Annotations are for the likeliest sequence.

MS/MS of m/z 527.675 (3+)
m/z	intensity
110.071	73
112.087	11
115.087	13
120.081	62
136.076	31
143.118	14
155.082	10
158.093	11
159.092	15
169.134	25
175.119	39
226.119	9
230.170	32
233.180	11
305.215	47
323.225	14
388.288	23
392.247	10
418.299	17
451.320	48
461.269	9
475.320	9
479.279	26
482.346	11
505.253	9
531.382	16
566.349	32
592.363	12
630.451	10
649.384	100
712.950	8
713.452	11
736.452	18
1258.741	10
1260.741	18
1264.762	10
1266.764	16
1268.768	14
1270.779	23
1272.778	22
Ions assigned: y1 +R 175.119; y4 +WSG 505.253; b3^2 +[TMTpro]-K[TMTpro]IL 482.346; y1-NH3 158.093; Imm-R-NH3 112.087; Imm-W 159.092; cleaved tag 305.215
Peptide call: [TMTpro]-K[TMTpro]ILIWSGR
Conf.: 90%
Formula: C62[13C]14H127N15[15N]4O16
Calculated monoisotopic mass: 1580.0059 Da
Share of listed intensity explained: 16%
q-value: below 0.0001

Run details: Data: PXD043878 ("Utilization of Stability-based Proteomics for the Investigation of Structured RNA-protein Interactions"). Derived from Homo sapiens. Sample details: strain: LNCaP; material: nuclear lysate. Enzyme used for proteolysis: trypsin. Run on Orbitrap Exploris 480, fragmented with HCD.